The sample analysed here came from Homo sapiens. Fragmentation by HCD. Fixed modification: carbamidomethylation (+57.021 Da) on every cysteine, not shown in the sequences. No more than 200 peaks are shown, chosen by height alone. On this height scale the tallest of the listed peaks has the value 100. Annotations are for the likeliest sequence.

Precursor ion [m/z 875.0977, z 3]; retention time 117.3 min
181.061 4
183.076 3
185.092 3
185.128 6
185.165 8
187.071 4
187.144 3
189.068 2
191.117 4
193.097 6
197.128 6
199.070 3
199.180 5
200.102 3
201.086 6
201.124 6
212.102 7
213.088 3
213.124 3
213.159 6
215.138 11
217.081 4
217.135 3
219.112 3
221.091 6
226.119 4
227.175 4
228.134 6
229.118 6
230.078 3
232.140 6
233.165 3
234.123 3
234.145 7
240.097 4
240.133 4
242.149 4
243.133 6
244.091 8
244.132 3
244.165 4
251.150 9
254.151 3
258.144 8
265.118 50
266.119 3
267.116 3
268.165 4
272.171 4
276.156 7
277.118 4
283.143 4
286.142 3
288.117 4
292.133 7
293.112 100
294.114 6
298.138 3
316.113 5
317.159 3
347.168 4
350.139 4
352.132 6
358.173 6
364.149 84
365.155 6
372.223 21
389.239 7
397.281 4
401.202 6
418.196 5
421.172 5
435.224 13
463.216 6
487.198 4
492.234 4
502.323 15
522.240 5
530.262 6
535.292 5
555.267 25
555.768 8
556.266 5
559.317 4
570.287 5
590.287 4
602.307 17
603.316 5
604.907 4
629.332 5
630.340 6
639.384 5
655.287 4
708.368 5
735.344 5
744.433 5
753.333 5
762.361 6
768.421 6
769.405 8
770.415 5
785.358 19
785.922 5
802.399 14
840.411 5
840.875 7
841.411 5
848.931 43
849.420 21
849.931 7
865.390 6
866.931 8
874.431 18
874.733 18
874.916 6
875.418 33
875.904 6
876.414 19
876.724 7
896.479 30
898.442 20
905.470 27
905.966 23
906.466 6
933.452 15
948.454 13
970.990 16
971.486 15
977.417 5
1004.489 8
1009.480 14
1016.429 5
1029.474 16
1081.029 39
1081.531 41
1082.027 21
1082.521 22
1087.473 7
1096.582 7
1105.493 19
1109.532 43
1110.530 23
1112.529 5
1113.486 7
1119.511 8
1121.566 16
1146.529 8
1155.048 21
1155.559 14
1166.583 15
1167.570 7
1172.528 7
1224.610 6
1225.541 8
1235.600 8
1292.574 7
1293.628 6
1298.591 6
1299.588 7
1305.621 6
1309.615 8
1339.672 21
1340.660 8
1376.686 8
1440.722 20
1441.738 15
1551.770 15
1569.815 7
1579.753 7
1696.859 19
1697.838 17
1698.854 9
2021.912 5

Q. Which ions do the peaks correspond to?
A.
- 183.076: internal EA-H2O
- 193.097: internal GY-CO
- 199.070: internal TD-H2O
- 199.180: internal LI-CO
- 200.102: internal AQ
- 201.086: internal EA
- 201.124: internal TV
- 215.138: internal IE-CO
- 217.081: internal TD
- 221.091: internal GY
- 227.175: internal LI
- 228.134: internal VQ
- 242.149: internal IGA
- 243.133: internal IE
- 244.091: internal DQ
- 251.150: internal HL
- 258.144: y2-H2O
- 265.118: a2
- 266.119: a2 M+1
- 276.156: y2
- 293.112: b2
- 294.114: b2 M+1
- 352.132: internal GYM
- 358.173: internal GAQT
- 364.149: b3
- 365.155: b3 M+1
- 389.239: y3
- 435.224: a4
- 463.216: b4
- 502.323: y4
- 639.384: y5
- 768.421: y6
- 840.411: y15-NH3^2
- 848.931: y15^2
- 896.479: y7
- 905.470: y16^2
- 905.966: y16^2 M+1
- 906.466: y16^2 M+2
- 970.990: y17^2
- 971.486: y17^2 M+1
- 1081.029: y19^2
- 1081.531: y19^2 M+1
- 1082.027: y19^2 M+2
- 1082.521: y19^2 M+3
- 1096.582: y9
- 1121.566: y20-H2O^2
- 1339.672: y11
- 1440.722: y12
- 1551.770: y13-NH3
- 1696.859: y15

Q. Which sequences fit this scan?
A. YEAVGYMIGAQTDQTVQEHLIEK (firm)

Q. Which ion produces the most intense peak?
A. The peak at m/z 293.112 belongs to b2, i.e. the first 2 residues (YE), charge 1+.

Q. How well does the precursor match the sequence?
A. The computed m/z is 875.0951; the error is therefore +2.9 ppm.

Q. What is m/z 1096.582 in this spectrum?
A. The ion observed at m/z 1096.582 is y9. It represents the last 9 residues (TVQEHLIEK), charge 1+.